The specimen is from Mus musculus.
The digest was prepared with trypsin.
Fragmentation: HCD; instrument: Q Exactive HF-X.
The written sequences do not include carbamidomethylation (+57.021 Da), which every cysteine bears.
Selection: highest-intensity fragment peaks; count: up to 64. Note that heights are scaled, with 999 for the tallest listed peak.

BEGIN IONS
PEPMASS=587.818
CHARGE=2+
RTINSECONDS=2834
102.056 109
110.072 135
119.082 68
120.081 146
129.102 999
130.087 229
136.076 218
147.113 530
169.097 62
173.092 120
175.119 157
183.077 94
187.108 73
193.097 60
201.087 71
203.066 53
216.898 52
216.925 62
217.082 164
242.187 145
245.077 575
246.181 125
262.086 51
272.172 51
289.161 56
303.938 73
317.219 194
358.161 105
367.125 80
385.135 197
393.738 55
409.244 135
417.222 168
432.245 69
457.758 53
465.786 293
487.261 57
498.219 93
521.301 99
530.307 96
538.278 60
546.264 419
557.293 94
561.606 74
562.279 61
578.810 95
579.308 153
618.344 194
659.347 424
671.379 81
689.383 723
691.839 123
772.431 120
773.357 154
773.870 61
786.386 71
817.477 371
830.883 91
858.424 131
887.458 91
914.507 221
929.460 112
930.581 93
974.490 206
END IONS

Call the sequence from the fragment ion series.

Converting the precursor at m/z 587.818 (2+) to neutral mass gives 1173.621 Da.

y-ion series, C-terminus onward, starting at 19.018 (water plus a proton):
y1 147.113: +128.095 = K
y2 246.181: +99.068 = V
y3 317.219: +71.038 = A
y4 432.245: +115.026 = D
y? 618.344: +186.099 = maybe W, or S + V; order not shown
y? 689.383: +71.039 = A
y? 817.477: +128.094 = K
Step from the last y ion to MH+: 357.15 = an unread stretch

b ions read from the N-terminal end; the starting point is a proton (1.007):
b2 245.077: +244.070 = maybe D + E, or M(+15.99) + P; order not shown
b3 358.161: +113.084 = L/I
b5 557.293: +199.132 = maybe A + K; order not shown
b? 858.424: +301.131 = an unread stretch
b? 929.460: +71.036 = A
Subtract the last b ion from the whole peptide (MH+, less water): 227.16 = maybe A + R, or K + V; order not shown

These steps get as far as <244.070>LKA<186.099>DAVK, leaving the gaps open. Mass does not tell L from I, so L stands for either.

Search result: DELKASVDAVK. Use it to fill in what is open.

244.070 Da is DE, whose residues add up to 244.070.
186.099 Da is SV, whose residues add up to 186.100.
Its calculated mass is 1173.624 Da, and the precursor gives 1173.621.

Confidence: 99%
Fragment matches: {"immonium E": 102.056, "y1-H2O": 129.102, "y1-NH3": 130.087, "y1": 147.113, "int SV-H2O": 169.097, "int SV": 187.108, "a2": 217.082, "int LK": 242.187, "b2": 245.077, "y2": 246.181, "y3": 317.219, "b3": 358.161, "y8²⁺": 409.244, "y4": 432.245, "y9²⁺": 465.786, "y10-H2O²⁺": 521.301, "y10²⁺": 530.307, "b5": 557.293, "p-H2O²⁺": 578.810, "p-NH3²⁺": 579.308, "y6": 618.344, "y7-H2O": 671.379, "y7": 689.383, "y8": 817.477, "b8": 858.424, "b9": 929.460}
Another precursor seems to contribute: EASDLLEQNR, 2+, precursor 587.79. Ions: y1 175.119, b2 201.087, y2 289.161, y3 417.222, y4 546.264, y5 659.347, y6 772.431, y7 887.458, y8 974.490